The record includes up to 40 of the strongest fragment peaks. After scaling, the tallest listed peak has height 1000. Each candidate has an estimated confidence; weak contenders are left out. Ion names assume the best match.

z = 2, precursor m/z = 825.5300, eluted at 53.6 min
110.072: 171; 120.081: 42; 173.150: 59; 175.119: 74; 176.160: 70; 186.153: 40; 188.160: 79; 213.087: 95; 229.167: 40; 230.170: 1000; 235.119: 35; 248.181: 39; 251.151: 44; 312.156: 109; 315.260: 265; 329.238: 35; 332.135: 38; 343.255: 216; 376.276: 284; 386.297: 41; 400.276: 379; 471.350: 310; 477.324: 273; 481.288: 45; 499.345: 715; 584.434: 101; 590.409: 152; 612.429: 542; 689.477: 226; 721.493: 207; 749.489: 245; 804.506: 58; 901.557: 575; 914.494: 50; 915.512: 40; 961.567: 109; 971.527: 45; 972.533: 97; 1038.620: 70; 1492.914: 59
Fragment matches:
230.170,tag ion
499.345,b3
901.557,y6
612.429,b4
400.276,b2
471.350,a3
376.276,y1
477.324,y2
315.260,a1
749.489,b5
689.477,y4
343.255,b1
721.493,a5
110.072,immonium H
590.409,y3
961.567,b7
312.156,PDV internal
584.434,a4
213.087,PD internal
1038.620,y7
804.506,y5
481.288,b7^2+
251.151,LH internal
235.119,HP internal
Interpretation: (tmt)-LGVLHPDVITK(tmt)
Match confidence: good
Modifications: a TMT 6/10/11-plex tag on the N-terminus and a TMT 6/10/11-plex tag on K11; Theoretical neutral mass: 1649.0282 Da; Share of listed intensity explained: 88%; Species: Mus musculus

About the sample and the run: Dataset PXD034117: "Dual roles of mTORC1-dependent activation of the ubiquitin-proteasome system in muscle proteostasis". Organism: Mus musculus. Sample details: material: skeletal muscle. Proteins were cut into peptides with trypsin. For these measurements the instrument was Q Exactive HF.